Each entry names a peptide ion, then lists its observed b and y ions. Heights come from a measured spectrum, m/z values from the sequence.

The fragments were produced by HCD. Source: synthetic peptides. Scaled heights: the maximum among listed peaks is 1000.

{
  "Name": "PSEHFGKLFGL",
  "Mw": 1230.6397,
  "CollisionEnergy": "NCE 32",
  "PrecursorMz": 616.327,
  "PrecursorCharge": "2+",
  "peaks": [[1134.594, 330, "y10"], [1100.552, 110, "b10"], [1047.562, 210, "y9"], [1043.531, 190, "b9"], [918.520, 790, "y8"], [896.462, 610, "b8"], [783.378, 720, "b7"], [781.461, 1000, "y7"], [655.283, 260, "b6"], [634.392, 840, "y6"], [598.262, 760, "b5"], [577.371, 160, "y5"], [567.801, 600, "y10 2+"], [550.780, 360, "b10 2+"], [524.285, 210, "y9 2+"], [522.269, 900, "b9 2+"], [459.763, 1000, "y8 2+"], [451.194, 770, "b4"], [448.735, 580, "b8 2+"], [392.193, 340, "b7 2+"], [336.192, 650, "y3"], [314.135, 360, "b3"], [189.123, 790, "y2"], [185.092, 380, "b2"], [132.102, 630, "y1"]]
}

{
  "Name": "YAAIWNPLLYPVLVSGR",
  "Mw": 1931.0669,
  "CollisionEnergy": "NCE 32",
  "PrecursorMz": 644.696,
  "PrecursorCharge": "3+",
  "peaks": [[1213.730, 80, "y11"], [1205.635, 20, "b10"], [1042.572, 70, "b9"], [1003.594, 180, "y9"], [929.488, 120, "b8"], [890.509, 290, "y8"], [816.404, 110, "b7"], [727.446, 1000, "y7"], [719.351, 250, "b6"], [630.393, 230, "y6"], [607.369, 20, "y11 2+"], [605.308, 50, "b5"], [531.325, 530, "y5"], [445.758, 90, "y8 2+"], [419.229, 70, "b4"], [418.241, 250, "y4"], [364.227, 370, "y7 2+"], [319.172, 30, "y3"], [306.145, 130, "b3"], [235.108, 180, "b2"], [175.119, 80, "y1"]]
}

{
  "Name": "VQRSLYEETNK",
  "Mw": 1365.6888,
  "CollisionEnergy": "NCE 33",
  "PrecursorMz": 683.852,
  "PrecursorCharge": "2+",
  "peaks": [[1220.591, 480, "b10"], [1106.548, 480, "b9"], [1005.500, 1000, "b8"], [983.468, 130, "y8"], [876.457, 660, "b7"], [783.352, 100, "y6"], [747.415, 450, "b6"], [634.318, 90, "y10 2+"], [620.289, 170, "y5"], [584.352, 310, "b5"], [553.777, 70, "b9 2+"], [503.254, 90, "b8 2+"], [492.238, 40, "y8 2+"], [491.246, 180, "y4"], [471.267, 90, "b4"], [438.732, 60, "b7 2+"], [384.235, 180, "b3"], [362.203, 420, "y3"], [261.156, 680, "y2"], [228.134, 90, "b2"], [147.113, 620, "y1"]]
}

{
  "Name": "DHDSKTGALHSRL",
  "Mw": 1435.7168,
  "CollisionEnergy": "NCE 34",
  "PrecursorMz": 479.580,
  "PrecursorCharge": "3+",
  "peaks": [[925.437, 40, "b9"], [854.484, 330, "y8"], [812.353, 60, "b8"], [753.437, 370, "y7"], [696.415, 120, "y6"], [684.295, 30, "b6"], [661.352, 20, "y12 2+"], [625.378, 320, "y5"], [592.823, 550, "y11 2+"], [583.247, 70, "b5"], [535.309, 260, "y10 2+"], [531.752, 30, "b10 2+"], [512.294, 1000, "y4"], [491.793, 140, "y9 2+"], [463.222, 30, "b9 2+"], [455.152, 90, "b4"], [427.746, 120, "y8 2+"], [406.680, 70, "b8 2+"], [377.222, 110, "y7 2+"], [375.235, 480, "y3"], [371.162, 20, "b7 2+"], [368.120, 270, "b3"], [348.711, 60, "y6 2+"], [342.651, 30, "b6 2+"], [313.193, 120, "y5 2+"], [288.203, 50, "y2"], [256.651, 460, "y4 2+"], [253.093, 980, "b2"], [132.102, 40, "y1"]]
}

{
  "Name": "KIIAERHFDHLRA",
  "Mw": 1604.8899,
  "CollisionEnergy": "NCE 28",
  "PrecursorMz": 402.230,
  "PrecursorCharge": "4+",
  "peaks": [[758.394, 12, "y6"], [682.863, 271, "y11 2+"], [626.321, 827, "y10 2+"], [611.326, 49, "y5"], [590.802, 136, "y9 2+"], [555.806, 49, "b9 2+"], [526.281, 37, "y8 2+"], [496.299, 271, "y4"], [493.272, 889, "y12 3+"], [455.578, 1000, "y11 3+"], [448.230, 37, "y7 2+"], [424.759, 37, "b7 2+"], [417.883, 123, "y10 3+"], [416.560, 25, "b10 3+"], [379.701, 86, "y6 2+"], [370.873, 49, "b9 3+"], [359.240, 222, "y3"], [351.190, 62, "y8 3+"], [306.167, 37, "y5 2+"], [248.653, 222, "y4 2+"], [246.156, 37, "y2"], [242.186, 12, "b2"]]
}

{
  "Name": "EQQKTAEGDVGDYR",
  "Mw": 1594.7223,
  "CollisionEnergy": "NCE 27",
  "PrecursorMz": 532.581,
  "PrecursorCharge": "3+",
  "peaks": [[1082.475, 20, "y10"], [987.438, 90, "b9"], [981.427, 20, "y9"], [910.390, 80, "y8"], [815.389, 20, "b7"], [781.348, 270, "y7"], [724.326, 100, "y6"], [686.347, 20, "b6"], [669.818, 100, "y12 2+"], [615.310, 20, "b5"], [609.299, 250, "y5"], [605.789, 100, "y11 2+"], [510.231, 1000, "y4"], [494.223, 40, "b9 2+"], [453.209, 90, "y3"], [391.177, 20, "y7 2+"], [338.182, 460, "y2"], [305.153, 110, "y5 2+"], [258.108, 40, "b2"], [175.119, 10, "y1"]]
}

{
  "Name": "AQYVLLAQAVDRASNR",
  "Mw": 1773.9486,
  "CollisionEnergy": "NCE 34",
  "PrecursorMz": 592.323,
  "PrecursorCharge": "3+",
  "peaks": [[788.434, 1000, "y14 2+"], [706.902, 490, "y13 2+"], [657.368, 680, "y12 2+"], [603.332, 90, "y5"], [600.826, 380, "y11 2+"], [544.284, 270, "y10 2+"], [508.765, 50, "y9 2+"], [462.235, 30, "b4"], [447.231, 30, "y4"], [444.736, 20, "y8 2+"], [363.166, 170, "b3"], [302.170, 100, "y5 2+"], [200.103, 490, "b2"], [175.119, 70, "y1"]]
}

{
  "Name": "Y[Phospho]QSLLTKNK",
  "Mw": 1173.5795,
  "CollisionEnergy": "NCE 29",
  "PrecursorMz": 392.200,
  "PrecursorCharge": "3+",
  "peaks": [[716.466, 70, "y6"], [603.382, 880, "y5"], [490.298, 1000, "y4"], [402.253, 330, "y7 2+"], [389.251, 270, "y3"], [372.096, 120, "b2"], [358.737, 140, "y6 2+"], [302.195, 230, "y5 2+"], [261.156, 470, "y2"], [245.653, 50, "y4 2+"], [147.113, 190, "y1"]]
}

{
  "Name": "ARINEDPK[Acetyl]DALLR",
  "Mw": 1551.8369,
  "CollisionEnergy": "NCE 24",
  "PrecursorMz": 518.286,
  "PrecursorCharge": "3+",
  "peaks": [[854.509, 140, "y7"], [796.395, 20, "b7"], [757.457, 70, "y6"], [699.342, 550, "b6"], [587.351, 400, "y5"], [584.315, 70, "b5"], [576.786, 30, "b10 2+"], [541.267, 40, "b9 2+"], [485.272, 40, "y8 2+"], [483.754, 40, "b8 2+"], [472.324, 110, "y4"], [455.272, 30, "b4"], [427.758, 1000, "y7 2+"], [401.287, 50, "y3"], [350.175, 50, "b6 2+"], [292.661, 20, "b5 2+"], [288.203, 40, "y2"], [228.146, 10, "b2"], [175.119, 30, "y1"]]
}

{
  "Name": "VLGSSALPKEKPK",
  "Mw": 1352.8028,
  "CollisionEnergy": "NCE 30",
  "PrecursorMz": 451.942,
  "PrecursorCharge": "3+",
  "peaks": [[1141.658, 10, "y11"], [997.604, 30, "y9"], [910.572, 40, "y8"], [839.535, 100, "y7"], [726.451, 650, "y6"], [629.398, 30, "y5"], [628.366, 250, "b7"], [627.874, 410, "y12 2+"], [571.332, 1000, "y11 2+"], [542.822, 100, "y10 2+"], [501.303, 60, "y4"], [499.306, 90, "y9 2+"], [455.790, 30, "y8 2+"], [420.271, 40, "y7 2+"], [372.261, 50, "y3"], [363.729, 70, "y6 2+"], [270.181, 10, "b3"], [244.166, 180, "y2"], [213.160, 160, "b2"], [147.113, 110, "y1"]]
}